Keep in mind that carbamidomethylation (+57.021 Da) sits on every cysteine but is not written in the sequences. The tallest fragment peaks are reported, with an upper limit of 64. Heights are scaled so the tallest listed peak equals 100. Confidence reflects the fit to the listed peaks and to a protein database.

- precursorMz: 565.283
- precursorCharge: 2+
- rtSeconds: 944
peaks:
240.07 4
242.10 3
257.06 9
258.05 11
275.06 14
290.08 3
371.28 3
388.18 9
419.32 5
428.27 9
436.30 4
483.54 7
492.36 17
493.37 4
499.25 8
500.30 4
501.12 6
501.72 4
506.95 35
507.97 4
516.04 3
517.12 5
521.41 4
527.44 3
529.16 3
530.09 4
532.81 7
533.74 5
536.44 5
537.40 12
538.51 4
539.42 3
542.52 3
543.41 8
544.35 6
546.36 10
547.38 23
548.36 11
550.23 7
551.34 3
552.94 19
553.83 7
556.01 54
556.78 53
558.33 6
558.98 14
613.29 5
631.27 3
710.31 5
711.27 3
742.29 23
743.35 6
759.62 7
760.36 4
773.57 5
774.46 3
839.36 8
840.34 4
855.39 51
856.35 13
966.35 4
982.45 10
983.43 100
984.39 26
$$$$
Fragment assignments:
- 257.06: y2-H2O
- 258.05: y2-NH3
- 275.06: y2
- 388.18: y3
- 428.27: b7++
- 492.36: b8++
- 517.12: y4
- 556.01: parent-H2O++
- 631.27: y5
- 742.29: b6
- 760.36: y6
- 855.39: b7
- 966.35: b8-NH3
- 983.43: b8
- 984.39: b8 isotope
Ranked matches: {"RVNENELQQ": "secure, 99%"}
Mods: none
Formula: C45H76N16O18
Theoretical neutral mass: 1128.5523 Da
Intensity explained: 47%
Cleavages seen: 6 of 8
Neutral mass: 1128.551 Da
Specificity: one end was not made by the enzyme
Order taken from the database: R1-N3

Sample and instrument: Recorded for this sample: run type: standard; material: synthetic tryptic peptide pool. Fragmentation: CID; instrument: Orbitrap Fusion ETD. Low-resolution MS/MS; allow 0.5 m/z on fragment masses. Source: synthetic peptides.